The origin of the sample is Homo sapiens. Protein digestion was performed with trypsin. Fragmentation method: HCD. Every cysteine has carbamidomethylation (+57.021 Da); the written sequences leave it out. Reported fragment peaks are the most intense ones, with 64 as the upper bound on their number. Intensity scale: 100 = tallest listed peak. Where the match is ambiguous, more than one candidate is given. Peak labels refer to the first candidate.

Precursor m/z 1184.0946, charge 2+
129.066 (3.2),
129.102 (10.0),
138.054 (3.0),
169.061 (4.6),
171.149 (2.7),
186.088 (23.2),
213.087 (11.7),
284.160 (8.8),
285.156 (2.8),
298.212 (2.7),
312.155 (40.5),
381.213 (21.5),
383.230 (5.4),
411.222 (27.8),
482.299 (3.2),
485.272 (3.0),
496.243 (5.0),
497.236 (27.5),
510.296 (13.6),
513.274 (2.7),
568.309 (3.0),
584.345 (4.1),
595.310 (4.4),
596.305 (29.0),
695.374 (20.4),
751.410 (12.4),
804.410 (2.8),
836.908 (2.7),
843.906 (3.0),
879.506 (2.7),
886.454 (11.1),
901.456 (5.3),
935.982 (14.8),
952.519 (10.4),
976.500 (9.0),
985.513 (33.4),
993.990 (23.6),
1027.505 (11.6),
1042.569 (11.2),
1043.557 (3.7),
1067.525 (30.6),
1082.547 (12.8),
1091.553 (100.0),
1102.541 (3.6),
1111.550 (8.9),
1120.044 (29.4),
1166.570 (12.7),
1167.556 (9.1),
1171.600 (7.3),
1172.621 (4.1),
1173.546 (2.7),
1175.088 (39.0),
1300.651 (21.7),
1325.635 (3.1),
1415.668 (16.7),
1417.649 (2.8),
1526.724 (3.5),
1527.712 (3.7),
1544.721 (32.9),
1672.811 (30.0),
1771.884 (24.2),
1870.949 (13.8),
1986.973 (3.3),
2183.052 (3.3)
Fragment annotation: 1091.553 [y18(2+)], 312.155 [internal PDV], 1175.088 [prec-H2O(2+)], 985.513 [y16(2+)], 1544.721 [y12], 1067.525 [b10], 1672.811 [y13], 596.305 [b6], 411.222 [internal PDVV], 497.236 [b5], 1771.884 [y14], 993.990 [b17(2+)], 186.088 [b2], 1300.651 [y10], 381.213 [y3], 695.374 [b7], 1415.668 [y11], 935.982 [y15(2+)], 1870.949 [y15], 1082.547 [y18-H2O(2+)], 751.410 [y6], 213.087 [internal PD], 1042.569 [y8], 886.454 [y14(2+)], 952.519 [b9], 129.102 [y1-H2O], 976.500 [y16-H2O(2+)], 1171.600 [y9], 496.243 [y4], 169.061 [b2-NH3], 595.310 [y5], 1527.712 [y12-NH3], 1102.541 [b19-NH3(2+)], 1526.724 [y12-H2O], 1986.973 [b17], 1325.635 [b12], 568.309 [a6], 879.506 [y7], 298.212 [internal VVV], 836.908 [y13(2+)]
ID: GQPDVVVKEDEEYKRVDFSK
Conf.: 99%
Not ruled out: none in contention
PTMs: none; Formula: C104H163N27O36; Precursor mass error: -0.3 ppm; Bond coverage: 15 of 19; Taxon: Homo sapiens; Observed mass: 2366.175 Da; Order not shown by the fragments: G1-Q2, P3-D4, F18-K20